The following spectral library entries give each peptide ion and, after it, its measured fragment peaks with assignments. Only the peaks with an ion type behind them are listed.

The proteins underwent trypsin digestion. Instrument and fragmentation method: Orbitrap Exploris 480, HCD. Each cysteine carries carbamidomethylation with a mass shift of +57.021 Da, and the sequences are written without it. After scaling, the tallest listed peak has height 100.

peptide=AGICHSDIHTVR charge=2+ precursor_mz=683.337
<101.071, 15> <a2> / <110.071, 34> <Imm-H> / <133.043, 36> <Imm-C(cam)> / <175.118, 65> <y1> / <242.148, 18> <b3> / <274.187, 13> <y2> / <375.236, 23> <y3> / <482.753, 24> <y8 2+> / <511.241, 30> <a5> / <512.293, 32> <y4>
<539.237, 22> <b5> / <553.755, 13> <y9-H2O 2+> / <554.255, 15> <y9-NH3 2+> / <562.766, 60> <y9 2+> / <625.378, 41> <y5> / <626.278, 17> <b6> / <647.819, 17> <y11 2+> / <674.332, 77> <precursor-H2O 2+> / <740.402, 29> <y6> / <741.286, 24> <b7>
<827.432, 100> <y7> / <854.377, 14> <b8> / <964.490, 95> <y8> / <991.434, 13> <b9> / <1074.464, 25> <b10-H2O> / <1107.498, 11> <y9-NH3> / <1124.520, 40> <y9>
Confidence in the match: 0.99

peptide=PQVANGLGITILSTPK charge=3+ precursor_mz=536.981
<101.071, 3> <Imm-Q> / <129.102, 6> <y1-H2O> / <143.118, 25> <internal VA-CO> / <147.113, 5> <y1> / <171.113, 7> <internal VA> / <187.144, 32> <internal IT-CO> / <189.086, 4> <internal ST> / <197.128, 5> <internal IT-H2O> / <198.124, 4> <a2> / <199.180, 3> <internal IL-CO>
<201.123, 2> <internal LS> / <215.139, 22> <internal IT> / <226.118, 17> <b2> / <226.154, 6> <y2-H2O> / <227.174, 3> <internal IL> / <244.165, 40> <y2> / <254.149, 8> <internal GIT-H2O> / <272.161, 7> <internal GIT> / <325.187, 14> <b3> / <327.201, 3> <y3-H2O>
<328.222, 3> <internal ITI> / <345.213, 15> <y3> / <379.195, 6> <b4-NH3> / <396.225, 12> <b4> / <414.235, 6> <y4-H2O> / <432.243, 25> <y4> / <456.277, 2> <y9-H2O 2+> / <493.240, 3> <b5-NH3> / <527.313, 3> <y5-H2O> / <539.289, 4> <a6>
<545.327, 67> <y5> / <549.275, 6> <b6-H2O> / <550.260, 21> <b6-NH3> / <567.286, 40> <b6> / <652.379, 5> <a7> / <658.412, 39> <y6> / <663.349, 5> <b7-NH3> / <680.373, 9> <b7> / <709.397, 5> <a8> / <719.383, 11> <b8-H2O>
<720.368, 33> <b8-NH3> / <737.393, 36> <b8> / <741.448, 2> <y7-H2O> / <759.460, 100> <y7> / <833.451, 3> <b9-NH3> / <850.477, 7> <b9> / <872.543, 8> <y8> / <911.550, 5> <y9-H2O> / <929.565, 40> <y9> / <933.514, 11> <b10-H2O>
<934.504, 5> <b10-NH3> / <951.515, 4> <b10>
Confidence in the match: 0.99

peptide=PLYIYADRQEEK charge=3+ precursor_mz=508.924
<101.071, 23> <Imm-Q> / <102.055, 34> <Imm-E> / <129.102, 47> <y1-H2O> / <130.086, 21> <y1-NH3> / <136.076, 51> <Imm-Y> / <147.113, 40> <y1> / <183.149, 100> <a2> / <211.144, 42> <b2> / <258.144, 26> <y2-H2O> / <276.158, 12> <y2>
<374.204, 12> <b3> / <519.745, 21> <y8 2+> / <576.287, 27> <y9 2+> / <657.819, 67> <y10 2+> / <689.358, 8> <y5> / <714.360, 33> <y11 2+> / <804.390, 10> <y6> / <875.418, 18> <y7> / <1021.462, 5> <y8-NH3> / <1038.484, 45> <y8>
<1151.560, 10> <y9> / <1152.570, 11> <y9 iso1>
Confidence in the match: 0.90

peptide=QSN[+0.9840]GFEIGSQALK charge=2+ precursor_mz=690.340
<101.071, 21> <a1> / <102.055, 6> <Imm-E> / <120.081, 83> <Imm-F> / <129.102, 25> <y1-H2O> / <130.086, 10> <y1-NH3> / <143.118, 6> <internal IG-CO> / <147.113, 30> <y1> / <171.114, 8> <internal IG> / <188.103, 15> <a2> / <198.087, 11> <b2-H2O>
<199.072, 9> <b2-NH3> / <200.103, 6> <internal QA> / <215.139, 14> <internal EI-CO> / <216.097, 24> <b2> / <243.135, 7> <internal EI> / <249.123, 22> <internal FE-CO> / <260.196, 14> <y2> / <277.117, 15> <internal FE> / <313.113, 13> <b3-H2O> / <331.232, 12> <y3>
<371.120, 28> <b4-NH3> / <449.167, 7> <internal N[+0.9840]GFE> / <459.294, 6> <y4> / <518.185, 25> <b5-NH3> / <546.329, 9> <y5> / <603.345, 100> <y6> / <646.253, 8> <b6-H2O> / <647.226, 19> <b6-NH3> / <681.338, 92> <precursor-H2O 2+> / <716.431, 71> <y7>
<759.334, 6> <b7-H2O> / <827.462, 11> <y8-H2O> / <845.464, 64> <y8> / <992.542, 17> <y9> / <1049.566, 19> <y10> / <1102.477, 13> <b11-H2O> / <1164.588, 38> <y11> / <1251.622, 13> <y12>
Confidence in the match: 0.99